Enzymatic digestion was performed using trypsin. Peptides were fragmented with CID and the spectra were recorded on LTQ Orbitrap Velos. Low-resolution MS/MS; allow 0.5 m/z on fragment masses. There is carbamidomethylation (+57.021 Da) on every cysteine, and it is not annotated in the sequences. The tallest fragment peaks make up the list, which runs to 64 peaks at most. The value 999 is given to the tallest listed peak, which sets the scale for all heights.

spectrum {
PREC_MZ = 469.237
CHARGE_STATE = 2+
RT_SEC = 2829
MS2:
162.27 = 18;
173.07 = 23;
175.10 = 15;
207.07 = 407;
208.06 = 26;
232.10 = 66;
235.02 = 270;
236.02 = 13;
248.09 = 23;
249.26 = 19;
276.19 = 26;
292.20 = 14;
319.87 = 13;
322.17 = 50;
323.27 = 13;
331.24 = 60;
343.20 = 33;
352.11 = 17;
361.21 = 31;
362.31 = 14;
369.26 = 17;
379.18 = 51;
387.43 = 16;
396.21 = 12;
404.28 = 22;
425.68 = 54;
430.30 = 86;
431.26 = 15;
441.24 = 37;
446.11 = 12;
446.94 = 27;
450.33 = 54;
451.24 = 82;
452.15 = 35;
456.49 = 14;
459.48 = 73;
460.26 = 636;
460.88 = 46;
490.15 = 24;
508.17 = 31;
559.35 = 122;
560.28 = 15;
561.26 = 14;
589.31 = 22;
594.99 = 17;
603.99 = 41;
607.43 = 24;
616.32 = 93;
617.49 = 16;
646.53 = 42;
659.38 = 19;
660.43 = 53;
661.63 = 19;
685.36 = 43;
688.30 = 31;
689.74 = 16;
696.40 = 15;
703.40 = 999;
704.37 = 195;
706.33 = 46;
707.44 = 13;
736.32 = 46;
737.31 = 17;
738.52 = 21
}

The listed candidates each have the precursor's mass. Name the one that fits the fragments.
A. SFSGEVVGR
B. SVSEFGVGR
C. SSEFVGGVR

Candidate A.

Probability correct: 0.90
Fragment matches: 232.10 = y2; 331.24 = y3; 430.30 = y4; 559.35 = y5; 616.32 = y6; 703.40 = y7; 235.02 = b2; 322.17 = b3; 379.18 = b4; 508.17 = b5; 607.43 = b6; 706.33 = b7; 685.36 = y7-18; 361.21 = b4-18; 490.15 = b5-18; 589.31 = b6-18; 688.30 = b7-18; 207.07 = a2; 460.26 = parent-18(2+); 431.26 = y4 iso1; 560.28 = y5 iso1; 617.49 = y6 iso1; 704.37 = y7 iso1; 707.44 = b7 iso1